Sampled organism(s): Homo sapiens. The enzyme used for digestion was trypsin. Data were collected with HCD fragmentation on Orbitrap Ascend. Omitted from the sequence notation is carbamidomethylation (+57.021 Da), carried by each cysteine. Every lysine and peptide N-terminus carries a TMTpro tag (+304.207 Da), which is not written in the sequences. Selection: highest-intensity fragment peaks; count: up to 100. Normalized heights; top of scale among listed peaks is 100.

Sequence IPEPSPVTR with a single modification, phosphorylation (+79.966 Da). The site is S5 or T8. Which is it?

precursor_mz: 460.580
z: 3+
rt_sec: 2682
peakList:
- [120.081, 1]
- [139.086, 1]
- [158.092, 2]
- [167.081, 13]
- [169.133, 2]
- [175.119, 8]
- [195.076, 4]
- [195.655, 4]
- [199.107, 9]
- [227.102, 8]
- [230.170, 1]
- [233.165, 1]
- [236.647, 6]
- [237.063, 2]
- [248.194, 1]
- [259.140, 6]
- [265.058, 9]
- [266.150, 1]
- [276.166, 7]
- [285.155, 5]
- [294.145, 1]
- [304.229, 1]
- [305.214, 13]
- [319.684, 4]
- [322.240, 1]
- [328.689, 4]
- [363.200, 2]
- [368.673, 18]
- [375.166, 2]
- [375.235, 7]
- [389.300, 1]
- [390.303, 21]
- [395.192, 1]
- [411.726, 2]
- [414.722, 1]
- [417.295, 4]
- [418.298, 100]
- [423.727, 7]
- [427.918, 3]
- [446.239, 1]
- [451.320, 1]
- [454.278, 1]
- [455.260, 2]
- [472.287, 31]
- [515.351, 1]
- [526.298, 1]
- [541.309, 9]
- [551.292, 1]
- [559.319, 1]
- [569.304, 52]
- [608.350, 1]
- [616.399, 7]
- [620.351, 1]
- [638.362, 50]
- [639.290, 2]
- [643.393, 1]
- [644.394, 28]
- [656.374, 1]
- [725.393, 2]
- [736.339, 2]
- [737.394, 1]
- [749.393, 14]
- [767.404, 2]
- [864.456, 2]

The modification sits at S5, so the peptide is IPEPS[+79.9663]PVTR. Placement on S5 fits y2+ at 276.166, y3+ at 375.235 and y4+ at 472.287; placement on T8 does not.

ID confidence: very strong
Peaks accounted for:
158.092	y1-NH3+
175.119	y1+
199.107	internal PE-CO
227.102	internal PE
236.647	y4++
237.063	internal PS[+79.9663]-CO
259.140	y2-NH3+
265.058	internal PS[+79.9663]
276.166	y2+
305.214	intact tag
319.684	y6-H3PO4++
368.673	y6++
375.235	y3+
390.303	a1+
418.298	b1+
427.918	prec-H3PO4+++
454.278	y4-H2O+
455.260	y4-NH3+
472.287	y4+
515.351	b2+
541.309	y5-H3PO4+
616.399	a3+
638.362	y6-H3PO4+
639.290	y5+
644.394	b3+
736.339	y6+
767.404	y7-H3PO4+
864.456	y8-H3PO4+